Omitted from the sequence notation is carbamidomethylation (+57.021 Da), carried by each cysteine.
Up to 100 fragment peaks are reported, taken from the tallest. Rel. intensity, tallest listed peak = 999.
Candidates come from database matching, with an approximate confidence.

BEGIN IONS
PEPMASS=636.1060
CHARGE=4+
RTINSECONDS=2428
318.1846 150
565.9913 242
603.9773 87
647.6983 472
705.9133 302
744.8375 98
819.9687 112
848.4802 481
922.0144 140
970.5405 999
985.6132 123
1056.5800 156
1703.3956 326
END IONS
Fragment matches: 705.9133 = y13²⁺, 819.9687 = y15²⁺ +LD, 848.4802 = y16²⁺ +G, 565.9913 = y16³⁺, 922.0144 = y17²⁺ +F, 970.5405 = y18²⁺ +P, 318.1846 = b3 +VFA
Top hit: VFAIGNPFGLDHTLTTGVISGLRR
Posterior probability: 90%
Modifications: none
Formula: C115H185N33O32
Calculated monoisotopic mass: 2540.3863 Da
Error: +3.4 ppm
Share of listed intensity explained: 66%
Measured neutral mass: 2540.395 Da
Residues the ladder does not order: V1-A3, I4-N6, L10-D11, H12-R24

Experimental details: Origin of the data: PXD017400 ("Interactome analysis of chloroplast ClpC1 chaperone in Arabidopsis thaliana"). Species sampled: Arabidopsis thaliana. The proteins were cleaved with trypsin. The instrument used was Q Exactive.